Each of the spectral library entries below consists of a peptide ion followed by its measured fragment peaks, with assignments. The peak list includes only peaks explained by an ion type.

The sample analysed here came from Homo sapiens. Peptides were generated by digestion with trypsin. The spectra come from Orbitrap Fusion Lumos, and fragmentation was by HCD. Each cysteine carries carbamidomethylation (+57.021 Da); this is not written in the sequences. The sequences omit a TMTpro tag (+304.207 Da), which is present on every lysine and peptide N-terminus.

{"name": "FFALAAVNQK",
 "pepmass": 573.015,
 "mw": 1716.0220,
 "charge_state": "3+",
 "mass_to_charge": [120.08,185.13,214.12,243.11,281.68,305.21,347.21,424.29,451.32,452.28,561.37,562.35,579.38,599.35,642.39,670.39,676.39,693.42,755.48,775.46,783.47,792.49,846.50,854.51,863.53,897.55,925.55,1024.61],
 "rel": [3,1,3,3,4,8,2,2,38,10,3,8,16,19,3,100,14,37,3,6,54,7,3,33,3,2,34,2],
 "annotation": ["imm F","int AL","int VN","int NQ","y2-NH3++","whole tag","y3++","a1","y1","b1","y2-H2O","y2-NH3","y2","b2","a3","b3","y3-NH3","y3","a4","y4-NH3","b4","y4","y5-NH3","b5","y5","a6","b6","b7"]}
Confidence: almost certain, 99%

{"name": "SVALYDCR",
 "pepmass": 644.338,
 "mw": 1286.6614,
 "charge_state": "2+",
 "mass_to_charge": [136.08,158.09,175.12,276.07,305.21,318.12,335.15,364.25,392.25,433.15,450.18,463.32,491.32,534.36,562.35,596.21,613.24,635.33,647.44,675.44,709.30,726.32,797.36,838.50,896.43,953.53],
 "rel": [4,2,7,1,2,9,100,1,7,3,2,2,6,1,15,2,2,1,2,14,1,2,4,4,4,26],
 "annotation": ["imm Y","y1-NH3","y1","int DC","whole tag","y2-NH3","y2","a1","b1","y3-NH3","y3","a2","b2","a3","b3","y4-NH3","y4","parent-H2O++","a4","b4","y5-NH3","y5","y6","b5","y7","b6"]}
Confidence: almost certain, 99%

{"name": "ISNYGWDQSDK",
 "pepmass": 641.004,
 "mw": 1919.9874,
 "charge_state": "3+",
 "mass_to_charge": [136.08,159.09,216.11,244.09,244.11,302.11,305.21,331.13,359.14,382.22,390.30,418.30,451.32,487.32,505.33,566.35,591.38,601.36,619.37,635.37,653.38,754.44,765.42,781.44,782.44,822.43,839.46,896.47],
 "rel": [40,100,10,9,13,7,15,3,4,4,8,27,44,2,10,35,5,4,44,3,41,7,12,8,25,4,40,8],
 "annotation": ["imm Y","imm W","int GW-CO","int DQ","int GW","int WD","whole tag","int DQS","int GWD","y4-H2O++","a1","b1","y1","b2-H2O","b2","y2","a3","b3-H2O","b3","y3-H2O","y3","a4","b4-NH3","y4","b4","b5-NH3","b5","y5"]}
Confidence: almost certain, 99%

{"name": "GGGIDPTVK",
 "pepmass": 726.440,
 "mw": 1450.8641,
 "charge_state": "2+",
 "mass_to_charge": [305.21,362.24,419.26,451.32,476.28,550.39,561.37,589.36,651.44,704.39,717.43,730.48,748.49,863.52,874.49,884.48,902.49,973.56,983.55,1001.56,1033.62,1090.64],
 "rel": [7,6,3,28,7,9,7,12,5,99,4,3,100,10,2,2,11,3,4,11,3,3],
 "annotation": ["whole tag","b1","b2","y1","b3","y2","a4","b4","y3","b5","parent-H2O++","y4-H2O","y4","y5","a7","b7-H2O","b7","a8","b8-H2O","b8","y7","y8"]}
Confidence: almost certain, 99%